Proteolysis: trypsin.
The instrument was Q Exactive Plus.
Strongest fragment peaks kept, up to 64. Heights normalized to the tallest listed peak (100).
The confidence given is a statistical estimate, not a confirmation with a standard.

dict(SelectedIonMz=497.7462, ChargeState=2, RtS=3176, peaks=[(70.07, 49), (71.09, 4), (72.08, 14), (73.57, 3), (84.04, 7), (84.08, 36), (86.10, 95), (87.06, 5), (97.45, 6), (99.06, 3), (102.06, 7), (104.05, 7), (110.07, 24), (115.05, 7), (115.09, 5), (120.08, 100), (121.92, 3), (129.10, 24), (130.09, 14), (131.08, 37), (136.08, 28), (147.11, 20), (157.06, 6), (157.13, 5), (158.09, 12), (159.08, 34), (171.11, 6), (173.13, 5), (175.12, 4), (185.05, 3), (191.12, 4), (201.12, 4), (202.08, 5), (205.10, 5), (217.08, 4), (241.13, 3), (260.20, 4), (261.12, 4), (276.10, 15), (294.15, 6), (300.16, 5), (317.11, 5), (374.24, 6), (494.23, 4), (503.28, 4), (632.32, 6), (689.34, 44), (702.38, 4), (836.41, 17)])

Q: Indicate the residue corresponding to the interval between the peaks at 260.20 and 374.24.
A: The residue mass of asparagine (N) is 114.04, which matches the gap of 114.04.

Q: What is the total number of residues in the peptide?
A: Number of residues: 9.

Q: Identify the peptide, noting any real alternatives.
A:
1) SAFGEENLK (confidence 0.99)

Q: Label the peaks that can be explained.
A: 84.04 immonium E-H2O, 84.08 immonium K-NH3, 86.10 immonium L/I, 87.06 immonium N, 102.06 immonium E, 120.08 immonium F, 129.10 y1-H2O, 130.09 y1-NH3, 131.08 a2, 147.11 y1, 159.08 b2, 205.10 internal-FG, 260.20 y2, 374.24 y3, 503.28 y4, 632.32 y5, 689.34 y6, 836.41 y7

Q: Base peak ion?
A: The ion observed at m/z 120.08 is immonium F. It represents the immonium ion of phenylalanine.

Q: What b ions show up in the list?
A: b2.

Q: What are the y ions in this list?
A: y1, y2, y3, y4, y5, y6 and y7.

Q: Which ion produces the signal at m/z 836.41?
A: You are looking at y7 at m/z 836.41, which corresponds to the last 7 residues (FGEENLK), charge 1+.